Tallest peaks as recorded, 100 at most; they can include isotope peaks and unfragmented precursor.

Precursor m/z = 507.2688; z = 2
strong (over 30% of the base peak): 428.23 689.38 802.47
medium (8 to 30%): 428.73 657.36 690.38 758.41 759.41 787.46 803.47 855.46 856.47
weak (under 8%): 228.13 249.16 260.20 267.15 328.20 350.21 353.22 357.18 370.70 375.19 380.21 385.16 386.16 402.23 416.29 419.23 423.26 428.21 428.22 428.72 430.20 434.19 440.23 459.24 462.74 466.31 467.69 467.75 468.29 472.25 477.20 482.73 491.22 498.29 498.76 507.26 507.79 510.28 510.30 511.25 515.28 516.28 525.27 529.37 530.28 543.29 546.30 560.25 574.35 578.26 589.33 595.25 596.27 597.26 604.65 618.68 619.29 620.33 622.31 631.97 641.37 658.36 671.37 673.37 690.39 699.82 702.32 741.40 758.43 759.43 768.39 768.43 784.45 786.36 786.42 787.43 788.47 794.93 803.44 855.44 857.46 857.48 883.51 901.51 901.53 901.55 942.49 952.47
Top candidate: ASPTFSYLK, 99%
Modified residues: none | Formula: C48H72N10O14 | Error: +0.1 ppm | Intensity explained: 28% | Bond coverage: 7 of 8 | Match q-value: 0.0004 | Stretches of unproven order: L8-K9
Fragment matches: 228.13 = a(3) | 260.20 = y(2) | 357.18 = b(4) | 370.70 = y(6)-H2O++ | 419.23 = y(7)-H2O++ | 423.26 = y(3) | 428.23 = y(7)++ | 428.73 = y(7)++ iso1 | 462.74 = y(8)-H2O++ | 498.76 = precursor-NH3++ | 510.30 = y(4) | 511.25 = int. FSYL | 596.27 = int. PTFSY | 657.36 = y(5) | 658.36 = y(5) iso1 | 758.41 = y(6) | 759.41 = y(6) iso1 | 855.46 = y(7) | 856.47 = y(7) iso1 | 942.49 = y(8)

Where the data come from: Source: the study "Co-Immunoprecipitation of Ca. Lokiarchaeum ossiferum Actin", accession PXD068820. Taxonomy: Candidatus Lokiarchaeum ossiferum. Sample conditions: material: formaldehyde-crosslinked cell lysate; treatment: IgG beads (control); extract: immunoprecipitation, on-bead digest. Digest: trypsin. The mass spectrometer used for acquisition was timsTOF HT.